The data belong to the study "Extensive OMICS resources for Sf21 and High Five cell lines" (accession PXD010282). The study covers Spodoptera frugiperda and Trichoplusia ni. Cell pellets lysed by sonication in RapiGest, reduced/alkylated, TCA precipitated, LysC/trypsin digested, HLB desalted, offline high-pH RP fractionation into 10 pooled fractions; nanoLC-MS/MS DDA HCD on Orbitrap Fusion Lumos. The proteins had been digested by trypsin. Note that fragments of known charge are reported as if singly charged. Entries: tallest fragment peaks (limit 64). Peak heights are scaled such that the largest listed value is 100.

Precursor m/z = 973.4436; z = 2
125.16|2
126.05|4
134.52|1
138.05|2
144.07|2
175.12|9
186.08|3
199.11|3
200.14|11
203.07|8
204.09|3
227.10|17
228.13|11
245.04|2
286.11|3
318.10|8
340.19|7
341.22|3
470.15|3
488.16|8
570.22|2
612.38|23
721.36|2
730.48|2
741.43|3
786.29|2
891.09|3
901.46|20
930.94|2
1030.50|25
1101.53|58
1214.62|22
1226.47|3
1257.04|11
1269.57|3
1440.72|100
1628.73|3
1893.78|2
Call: SDDSTPEIAEC(cam)EPVQLR
Confidence: 0.99
Chemical formula: C79H128N22O33S | Monoisotopic mass: 1944.8735 Da | Bonds covered: 10 of 16 | Source protein: Active breakpoint cluster region-related protein (LOC113499010, A0A7E5W3B9) | Precursor neutral mass: 1944.873 Da | Order taken from the database: S1-D2, S4-T5, P6-E7, P13-L16
Peak labels: 175.12 -> y1, 612.38 -> y5, 741.43 -> y6, 901.46 -> y7, 1030.50 -> y8, 1101.53 -> y9, 1214.62 -> y10, 1440.72 -> y12, 203.07 -> b2, 318.10 -> b3, 488.16 -> b5-H2O, 199.11 -> internal-TP, 200.14 -> internal-VQ-CO, 227.10 -> internal-PE, 228.13 -> internal-VQ, 340.19 -> internal-PEI, 341.22 -> internal-VQL